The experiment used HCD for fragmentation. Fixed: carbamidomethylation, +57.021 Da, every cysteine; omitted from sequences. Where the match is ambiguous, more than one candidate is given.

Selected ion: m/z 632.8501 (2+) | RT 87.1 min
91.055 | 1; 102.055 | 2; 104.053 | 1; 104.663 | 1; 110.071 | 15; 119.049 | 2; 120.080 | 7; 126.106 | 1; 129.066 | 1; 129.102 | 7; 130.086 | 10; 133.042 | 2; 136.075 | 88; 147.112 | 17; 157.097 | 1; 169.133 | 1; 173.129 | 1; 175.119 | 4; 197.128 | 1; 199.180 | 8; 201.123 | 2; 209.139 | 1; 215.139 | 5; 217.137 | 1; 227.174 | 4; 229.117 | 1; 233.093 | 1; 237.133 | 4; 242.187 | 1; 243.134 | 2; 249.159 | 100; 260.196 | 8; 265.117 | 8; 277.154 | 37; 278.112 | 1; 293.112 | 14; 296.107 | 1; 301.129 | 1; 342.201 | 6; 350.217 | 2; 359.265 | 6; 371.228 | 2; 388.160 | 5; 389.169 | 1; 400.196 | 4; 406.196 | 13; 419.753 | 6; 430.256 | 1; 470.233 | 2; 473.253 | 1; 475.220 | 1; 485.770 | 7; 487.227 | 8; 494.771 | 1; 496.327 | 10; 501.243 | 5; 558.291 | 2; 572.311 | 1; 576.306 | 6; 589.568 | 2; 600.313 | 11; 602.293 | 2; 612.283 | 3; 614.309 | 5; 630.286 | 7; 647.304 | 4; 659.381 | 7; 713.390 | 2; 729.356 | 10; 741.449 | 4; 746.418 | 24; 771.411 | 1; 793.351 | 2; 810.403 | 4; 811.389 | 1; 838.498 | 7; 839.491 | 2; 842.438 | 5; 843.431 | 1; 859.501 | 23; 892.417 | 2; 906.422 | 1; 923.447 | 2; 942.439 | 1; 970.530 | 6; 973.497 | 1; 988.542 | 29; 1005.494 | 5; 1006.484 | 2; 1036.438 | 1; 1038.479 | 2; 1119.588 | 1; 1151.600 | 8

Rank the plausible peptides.
LYELSYHVIK, 99%

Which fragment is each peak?
147.112 y1, 260.196 y2, 359.265 y3, 496.327 y4, 659.381 y5, 746.418 y6, 859.501 y7, 430.256 y7^2, 988.542 y8, 494.771 y8^2, 1151.600 y9, 576.306 y9^2, 277.154 b2, 406.196 b3, 1005.494 b8, 129.102 y1-H2O, 130.086 y1-NH3, 242.187 y2-H2O, 970.530 y8-H2O, 485.770 y8-H2O^2, 249.159 a2, 173.129 int. LS-CO, 201.123 int. LS, 209.139 int. HV-CO, 215.139 int. EL-CO, 237.133 int. HV, 243.134 int. EL, 265.117 int. YE-CO, 293.112 int. YE, 301.129 int. YH, 350.217 int. HVI, 388.160 int. SYH, 400.196 int. YHV, 487.227 int. SYHV, 501.243 int. LSYH, 102.055 imm(E), 110.071 imm(H), 136.075 imm(Y)

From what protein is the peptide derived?
THO complex subunit 2 (THOC2, Q8NI27), residues 49 to 58.

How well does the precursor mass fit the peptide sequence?
The calculated m/z comes out at 632.8504, for an error of -0.5 ppm.

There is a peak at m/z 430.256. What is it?
You are looking at y7^2 at m/z 430.256, which corresponds to the last 7 residues (LSYHVIK), charge 2+.

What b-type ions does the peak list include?
b2, b3 and b8.